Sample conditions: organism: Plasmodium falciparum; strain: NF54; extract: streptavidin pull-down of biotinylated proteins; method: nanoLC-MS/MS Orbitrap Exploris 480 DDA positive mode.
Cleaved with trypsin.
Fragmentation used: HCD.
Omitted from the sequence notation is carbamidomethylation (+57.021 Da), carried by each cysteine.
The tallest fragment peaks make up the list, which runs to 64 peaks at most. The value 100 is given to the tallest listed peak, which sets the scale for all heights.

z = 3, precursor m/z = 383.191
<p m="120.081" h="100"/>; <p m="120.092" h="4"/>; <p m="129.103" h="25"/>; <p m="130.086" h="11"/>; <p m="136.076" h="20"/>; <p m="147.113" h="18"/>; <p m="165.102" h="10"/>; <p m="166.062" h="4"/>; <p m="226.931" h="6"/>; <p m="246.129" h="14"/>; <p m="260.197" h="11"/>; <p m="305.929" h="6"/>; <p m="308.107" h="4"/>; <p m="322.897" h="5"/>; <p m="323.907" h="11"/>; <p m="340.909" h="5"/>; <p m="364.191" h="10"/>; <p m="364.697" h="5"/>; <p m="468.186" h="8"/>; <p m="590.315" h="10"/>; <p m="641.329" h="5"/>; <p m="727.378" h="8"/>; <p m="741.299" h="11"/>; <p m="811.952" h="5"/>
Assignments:
F immonium	120.081
y1-H2O+	129.103
y1-NH3+	130.086
y1+	147.113
y2+	260.197
b2+	308.107
y6++	364.191
int HSNE	468.186
y5+	590.315
y6+	727.378
Proposed peptides:
  FCIHSNEIK [0.99]
Formula: C50H78N14O15S
Calculated monoisotopic mass: 1146.5492 Da
Measured neutral mass: 1146.551 Da